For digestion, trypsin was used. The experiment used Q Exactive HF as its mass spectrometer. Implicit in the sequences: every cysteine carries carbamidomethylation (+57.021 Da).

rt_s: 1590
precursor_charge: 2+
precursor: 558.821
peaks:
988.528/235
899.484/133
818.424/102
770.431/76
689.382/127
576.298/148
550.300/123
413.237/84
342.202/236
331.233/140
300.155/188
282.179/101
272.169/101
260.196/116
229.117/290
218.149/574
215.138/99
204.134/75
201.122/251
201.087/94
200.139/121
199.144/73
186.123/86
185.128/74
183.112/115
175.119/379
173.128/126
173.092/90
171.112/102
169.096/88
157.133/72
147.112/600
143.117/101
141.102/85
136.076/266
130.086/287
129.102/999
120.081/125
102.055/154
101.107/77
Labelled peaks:
m/z 147.112: y1 +K
m/z 218.149: y2 +A
m/z 576.298: y6
m/z 689.382: y7 +L
m/z 818.424: y8 +E
m/z 186.123: b2 +GK
m/z 899.484: b9
m/z 129.102: y1-H2O
m/z 130.086: y1-NH3
m/z 200.139: y2-H2O
m/z 201.122: y2-NH3
m/z 169.096: b2-NH3
m/z 282.179: b3-NH3
m/z 550.300: precursor-NH3(2+)
m/z 101.107: K immonium
m/z 102.055: E immonium
Candidate: GKLELSVDGAK
ID confidence: leaning
Competing matches: GKLELSVGDAK (doubtful); KGLELSVDGAK (doubtful)
Observed mass: 1115.627 Da